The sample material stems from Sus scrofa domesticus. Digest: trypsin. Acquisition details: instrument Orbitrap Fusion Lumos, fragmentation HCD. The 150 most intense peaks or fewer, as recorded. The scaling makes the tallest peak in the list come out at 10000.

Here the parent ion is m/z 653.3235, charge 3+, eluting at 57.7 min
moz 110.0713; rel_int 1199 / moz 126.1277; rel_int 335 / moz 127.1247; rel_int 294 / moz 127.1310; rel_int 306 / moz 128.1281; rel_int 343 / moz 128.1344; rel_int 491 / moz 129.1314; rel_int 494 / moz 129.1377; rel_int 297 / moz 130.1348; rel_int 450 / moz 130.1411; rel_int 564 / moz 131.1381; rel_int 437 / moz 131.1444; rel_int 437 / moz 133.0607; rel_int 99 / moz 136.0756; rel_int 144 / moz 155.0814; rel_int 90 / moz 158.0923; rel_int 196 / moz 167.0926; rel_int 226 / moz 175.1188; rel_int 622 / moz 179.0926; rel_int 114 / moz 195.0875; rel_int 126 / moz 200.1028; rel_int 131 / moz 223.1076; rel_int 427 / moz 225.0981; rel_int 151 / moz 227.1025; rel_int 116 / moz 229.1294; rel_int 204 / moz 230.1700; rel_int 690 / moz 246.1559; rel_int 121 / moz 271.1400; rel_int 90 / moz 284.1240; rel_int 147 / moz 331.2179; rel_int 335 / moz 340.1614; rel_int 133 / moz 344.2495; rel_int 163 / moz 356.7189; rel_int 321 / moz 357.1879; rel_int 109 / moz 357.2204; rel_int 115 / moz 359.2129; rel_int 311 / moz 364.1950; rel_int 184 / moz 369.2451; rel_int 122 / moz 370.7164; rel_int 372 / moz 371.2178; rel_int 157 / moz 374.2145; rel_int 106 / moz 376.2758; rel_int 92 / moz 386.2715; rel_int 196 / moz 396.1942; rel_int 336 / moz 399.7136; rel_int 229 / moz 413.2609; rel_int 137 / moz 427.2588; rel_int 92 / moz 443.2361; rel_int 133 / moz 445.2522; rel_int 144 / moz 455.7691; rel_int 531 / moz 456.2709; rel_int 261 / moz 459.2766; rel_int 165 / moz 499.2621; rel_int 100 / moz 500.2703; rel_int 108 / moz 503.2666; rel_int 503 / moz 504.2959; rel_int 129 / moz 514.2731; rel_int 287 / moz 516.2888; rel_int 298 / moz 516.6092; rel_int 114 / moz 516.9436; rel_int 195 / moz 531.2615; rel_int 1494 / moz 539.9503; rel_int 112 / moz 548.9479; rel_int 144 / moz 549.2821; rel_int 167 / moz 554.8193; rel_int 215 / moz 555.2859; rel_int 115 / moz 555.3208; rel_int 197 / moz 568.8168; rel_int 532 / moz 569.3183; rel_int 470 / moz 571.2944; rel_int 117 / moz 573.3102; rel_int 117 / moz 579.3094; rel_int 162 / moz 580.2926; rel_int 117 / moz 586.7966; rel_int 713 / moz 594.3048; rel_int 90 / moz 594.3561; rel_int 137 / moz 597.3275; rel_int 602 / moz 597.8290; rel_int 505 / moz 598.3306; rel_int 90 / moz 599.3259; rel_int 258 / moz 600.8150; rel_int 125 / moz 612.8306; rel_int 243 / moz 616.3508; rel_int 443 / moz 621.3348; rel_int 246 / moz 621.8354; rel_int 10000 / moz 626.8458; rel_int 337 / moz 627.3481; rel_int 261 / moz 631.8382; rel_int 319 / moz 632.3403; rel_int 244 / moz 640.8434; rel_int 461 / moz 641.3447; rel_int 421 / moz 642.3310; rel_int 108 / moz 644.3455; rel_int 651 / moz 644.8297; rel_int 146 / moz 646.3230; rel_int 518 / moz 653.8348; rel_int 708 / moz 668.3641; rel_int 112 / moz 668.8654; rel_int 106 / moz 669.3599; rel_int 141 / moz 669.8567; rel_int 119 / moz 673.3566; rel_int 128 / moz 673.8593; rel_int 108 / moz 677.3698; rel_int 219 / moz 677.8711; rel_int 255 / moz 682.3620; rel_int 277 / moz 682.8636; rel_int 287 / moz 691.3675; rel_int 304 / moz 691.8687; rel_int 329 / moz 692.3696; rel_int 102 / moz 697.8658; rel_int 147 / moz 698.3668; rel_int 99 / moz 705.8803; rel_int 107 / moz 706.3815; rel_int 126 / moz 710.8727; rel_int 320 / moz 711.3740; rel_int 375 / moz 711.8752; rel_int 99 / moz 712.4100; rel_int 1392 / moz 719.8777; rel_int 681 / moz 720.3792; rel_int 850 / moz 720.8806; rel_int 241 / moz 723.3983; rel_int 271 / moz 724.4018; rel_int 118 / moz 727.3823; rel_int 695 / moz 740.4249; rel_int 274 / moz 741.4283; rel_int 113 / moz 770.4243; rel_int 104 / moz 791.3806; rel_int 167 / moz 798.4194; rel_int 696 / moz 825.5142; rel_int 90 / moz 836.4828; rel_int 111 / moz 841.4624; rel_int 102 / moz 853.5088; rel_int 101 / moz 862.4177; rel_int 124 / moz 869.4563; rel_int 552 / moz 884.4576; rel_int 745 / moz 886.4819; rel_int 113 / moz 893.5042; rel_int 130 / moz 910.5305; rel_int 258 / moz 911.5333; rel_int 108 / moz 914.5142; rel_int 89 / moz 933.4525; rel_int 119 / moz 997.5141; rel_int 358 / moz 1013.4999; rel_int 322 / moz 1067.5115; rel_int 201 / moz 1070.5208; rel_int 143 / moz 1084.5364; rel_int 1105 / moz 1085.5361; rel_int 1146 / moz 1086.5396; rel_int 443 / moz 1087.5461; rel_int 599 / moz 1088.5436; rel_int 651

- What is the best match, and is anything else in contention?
  [TMT6plex]-RPGAELGPEGSTGHSYN, probability 99%

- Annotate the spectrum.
  110.0713 (imm(H)), 720.3792 (b13^2+i), 230.1700 (tag ion), 719.8777 (b13^2), 597.3275 (b10^2), 130.1411 (reporter ion), 568.8168 (b9^2), 455.7691 (b7^2), 597.8290 (b10^2+i), 129.1314 (reporter ion), 128.1344 (reporter ion), 569.3183 (b9^2+i), 640.8434 (b11^2), 130.1348 (reporter ion), 131.1381 (reporter ion), 131.1444 (reporter ion), 641.3447 (b11^2+i), 711.3740 (b13-H2O^2+i), 370.7164 (b5^2), 128.1281 (reporter ion), 126.1277 (reporter ion), 691.8687 (b12^2+i), 710.8727 (b13-H2O^2), 631.8382 (b11-H2O^2), 127.1310 (reporter ion), 691.3675 (b12^2), 129.1377 (reporter ion), 127.1247 (reporter ion), 682.8636 (b12-H2O^2+i), 682.3620 (b12-H2O^2), 740.4249 (b5), 723.3983 (b5-NH3), 456.2709 (b7^2+i), 910.5305 (b7), 632.3403 (b11-H2O^2+i), 720.8806 (b13^2+2i), 386.2715 (b1), 371.2178 (b5^2+i), 136.0756 (imm(Y)), 594.3561 (b4-NH3), 893.5042 (b7-NH3), 504.2959 (b8^2), 724.4018 (b5-NH3+i), 741.4283 (b5+i), 836.4828 (b6-NH3), 911.5333 (b7+i), 692.3696 (b12^2+2i), 853.5088 (b6), 133.0607 (y1), 711.8752 (b13-H2O^2+2i), 427.2588 (b6^2), 825.5142 (a6), 598.3306 (b10^2+2i)

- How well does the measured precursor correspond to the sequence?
  The mass error is -0.3 ppm, as the calculated m/z is 653.3237.